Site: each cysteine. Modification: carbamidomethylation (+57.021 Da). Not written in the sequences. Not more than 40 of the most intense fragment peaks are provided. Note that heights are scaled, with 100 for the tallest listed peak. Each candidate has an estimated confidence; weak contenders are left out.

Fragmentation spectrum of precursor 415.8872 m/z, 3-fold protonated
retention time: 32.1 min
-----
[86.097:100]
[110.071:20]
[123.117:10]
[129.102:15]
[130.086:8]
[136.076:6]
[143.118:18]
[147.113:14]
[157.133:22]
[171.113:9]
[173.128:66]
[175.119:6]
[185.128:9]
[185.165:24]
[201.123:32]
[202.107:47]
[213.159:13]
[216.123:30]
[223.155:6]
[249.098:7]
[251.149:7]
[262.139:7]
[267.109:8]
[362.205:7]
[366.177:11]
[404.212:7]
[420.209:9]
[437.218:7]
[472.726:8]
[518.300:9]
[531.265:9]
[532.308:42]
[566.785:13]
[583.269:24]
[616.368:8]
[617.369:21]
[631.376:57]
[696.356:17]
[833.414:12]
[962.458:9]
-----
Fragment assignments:
mz,ion
147.113,y1 +K
262.139,y2 +D
420.209,y4 +GT
583.269,y5 +Y
696.356,y6 +I
833.414,y7 +H
962.458,y8 +E
531.265,y9^2 +V
566.785,y10^2 +A
185.128,b2 +LA
129.102,y1-H2O
130.086,y1-NH3
472.726,y8-H2O^2
157.133,a2
366.177,VEH internal
86.097,imm. L/I
110.071,imm. H
136.076,imm. Y
Rank 1: LAVEHIYGTDK - 0.99
Modified residues: none
Chemical formula: C56H88N14O18
Intensity explained: 41%
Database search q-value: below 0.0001
Protein match: Arylmalonate decarboxylase (RAM_40460, A0A9R0UD37)
Protein's organism: Amycolatopsis mediterranei
Order taken from the database: G8-T9

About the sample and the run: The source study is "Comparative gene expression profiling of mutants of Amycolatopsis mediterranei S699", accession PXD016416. This sample is of Amycolatopsis mediterranei S699 origin. Digested with trypsin. Source instrument: Q Exactive.